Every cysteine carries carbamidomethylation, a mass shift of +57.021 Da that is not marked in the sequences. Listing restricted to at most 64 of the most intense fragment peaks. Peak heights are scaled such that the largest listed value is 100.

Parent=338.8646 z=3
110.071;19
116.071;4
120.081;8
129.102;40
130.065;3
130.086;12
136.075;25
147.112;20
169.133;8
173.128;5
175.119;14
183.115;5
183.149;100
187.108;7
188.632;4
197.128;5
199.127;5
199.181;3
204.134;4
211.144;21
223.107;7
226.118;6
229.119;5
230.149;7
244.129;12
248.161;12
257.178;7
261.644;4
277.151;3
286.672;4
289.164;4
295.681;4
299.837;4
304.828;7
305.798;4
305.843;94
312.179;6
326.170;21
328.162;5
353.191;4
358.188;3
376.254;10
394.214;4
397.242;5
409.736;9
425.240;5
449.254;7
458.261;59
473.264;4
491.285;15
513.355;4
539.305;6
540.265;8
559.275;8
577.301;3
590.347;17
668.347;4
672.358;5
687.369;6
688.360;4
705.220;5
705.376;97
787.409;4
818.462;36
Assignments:
  147.112 y1 +K
  248.161 y2 +T
  376.254 y3 +K
  188.632 y3^2+
  491.285 y4 +D
  590.347 y5 +V
  295.681 y5^2+
  705.376 y6 +D
  353.191 y6^2+
  818.462 y7 +I
  409.736 y7^2+
  458.261 y8^2+ +P
  305.843 y8^3+
  197.128 b2 +VP
  425.240 b4 +ID
  129.102 y1-H2O
  130.086 y1-NH3
  230.149 y2-H2O
  116.071 y2-NH3^2+
  473.264 y4-H2O
  286.672 y5-H2O^2+
  687.369 y6-H2O
  688.360 y6-NH3
  449.254 y8-H2O^2+
  169.133 a2
  397.242 a4
  183.149 int. PI-CO
  211.144 int. PI
  229.119 int. ID
  244.129 int. DK
  326.170 int. PID
  540.265 int. PIDVD
Best candidate: VPIDVDKTK
How sure: 99%
Formula: C45H79N11O15; Monoisotopic mass: 1013.5757 Da; Error: -3.7 ppm; Explained intensity: 77%; Termini: one end was not made by the enzyme

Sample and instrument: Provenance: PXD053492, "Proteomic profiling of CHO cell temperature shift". Species sampled: Cricetulus griseus. The sample: strain: CHO-K1 (monoclonal antibody producing); material: cells; medium: SFM-II; treatment: temperature shift to 31 °C. Digestion: trypsin. Instrument and fragmentation method: Orbitrap Eclipse, HCD.